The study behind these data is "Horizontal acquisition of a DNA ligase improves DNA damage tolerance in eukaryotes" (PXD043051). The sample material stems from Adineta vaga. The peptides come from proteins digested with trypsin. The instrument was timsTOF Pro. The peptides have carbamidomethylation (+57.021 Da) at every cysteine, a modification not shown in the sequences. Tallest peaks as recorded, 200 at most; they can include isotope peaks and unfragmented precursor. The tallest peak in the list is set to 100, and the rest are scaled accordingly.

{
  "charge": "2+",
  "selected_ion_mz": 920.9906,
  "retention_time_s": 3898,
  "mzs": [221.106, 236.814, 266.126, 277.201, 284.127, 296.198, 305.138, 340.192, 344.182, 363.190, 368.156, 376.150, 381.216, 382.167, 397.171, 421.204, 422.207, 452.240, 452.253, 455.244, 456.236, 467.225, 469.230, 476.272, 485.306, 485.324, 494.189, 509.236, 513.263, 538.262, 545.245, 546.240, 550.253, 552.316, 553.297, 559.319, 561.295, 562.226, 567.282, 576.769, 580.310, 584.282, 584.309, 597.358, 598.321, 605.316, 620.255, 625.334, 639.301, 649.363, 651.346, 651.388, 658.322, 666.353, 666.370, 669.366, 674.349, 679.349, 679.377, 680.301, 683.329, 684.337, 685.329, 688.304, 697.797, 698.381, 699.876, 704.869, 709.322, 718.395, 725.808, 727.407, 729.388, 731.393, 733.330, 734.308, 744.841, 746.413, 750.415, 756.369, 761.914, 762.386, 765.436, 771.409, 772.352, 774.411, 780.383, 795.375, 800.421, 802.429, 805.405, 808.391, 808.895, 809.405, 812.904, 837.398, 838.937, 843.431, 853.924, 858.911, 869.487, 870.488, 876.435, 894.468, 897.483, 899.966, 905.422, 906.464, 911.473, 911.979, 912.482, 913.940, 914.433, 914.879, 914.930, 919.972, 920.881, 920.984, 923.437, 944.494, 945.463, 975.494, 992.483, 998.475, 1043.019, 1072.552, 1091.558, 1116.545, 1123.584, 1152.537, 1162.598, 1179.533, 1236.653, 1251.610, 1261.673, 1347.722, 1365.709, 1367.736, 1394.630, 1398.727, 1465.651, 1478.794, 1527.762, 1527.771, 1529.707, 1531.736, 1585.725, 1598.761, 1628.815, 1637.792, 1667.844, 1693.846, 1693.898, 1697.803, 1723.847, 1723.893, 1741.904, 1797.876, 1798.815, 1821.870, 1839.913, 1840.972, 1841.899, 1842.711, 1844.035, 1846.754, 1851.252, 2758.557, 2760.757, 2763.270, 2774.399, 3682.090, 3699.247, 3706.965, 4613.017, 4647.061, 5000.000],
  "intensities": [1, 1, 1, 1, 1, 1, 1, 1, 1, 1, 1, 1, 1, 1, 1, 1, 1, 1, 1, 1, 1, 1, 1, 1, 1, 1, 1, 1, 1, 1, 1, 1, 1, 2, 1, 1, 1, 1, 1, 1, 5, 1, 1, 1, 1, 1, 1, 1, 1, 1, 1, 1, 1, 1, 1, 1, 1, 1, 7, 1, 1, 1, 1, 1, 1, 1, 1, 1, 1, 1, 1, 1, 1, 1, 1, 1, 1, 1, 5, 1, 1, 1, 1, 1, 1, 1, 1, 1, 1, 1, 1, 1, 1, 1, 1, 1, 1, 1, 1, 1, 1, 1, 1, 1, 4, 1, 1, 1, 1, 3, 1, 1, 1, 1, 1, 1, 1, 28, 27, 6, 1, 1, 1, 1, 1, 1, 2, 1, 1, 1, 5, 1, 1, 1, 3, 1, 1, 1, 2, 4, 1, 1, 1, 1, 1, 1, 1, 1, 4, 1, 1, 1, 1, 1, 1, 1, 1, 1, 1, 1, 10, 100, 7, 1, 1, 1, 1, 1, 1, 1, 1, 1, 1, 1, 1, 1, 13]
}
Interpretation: VLTEHVAFPELEISEK
Est. probability: 0.99
Alternatives: none
Modifications: none; Chemical formula: C84H133N19O27; Monoisotopic mass: 1839.9618 Da; Matched intensity: 64%; Measured neutral mass: 1839.967 Da; Order taken from the database: P9-E10, S14-K16
What each peak is: 363.19 y3, 476.27 y4, 605.32 y5, 718.40 y6, 944.49 y8, 1091.56 y9, 1162.60 y10, 1261.67 y11, 1398.73 y12, 1527.77 y13, 1628.82 y14, 1741.90 y15, 580.31 b5, 679.38 b6, 750.42 b7, 897.48 b8, 1123.58 b10, 1236.65 b11, 1365.71 b12, 1478.79 b13, 1723.89 y15-H2O, 296.20 b3-H2O, 674.35 b12-H2O^2+, 774.41 b14-H2O^2+, 838.94 b15-H2O^2+, 552.32 a5, 869.49 a8, 911.98 prec-H2O^2+, 920.98 prec^2+, 1840.97 prec, 344.18 internal LTE, 368.16 internal TEH, 467.23 internal TEHV, 469.23 internal PELE, 870.49 a8 13C, 912.48 prec-H2O^2+ 13C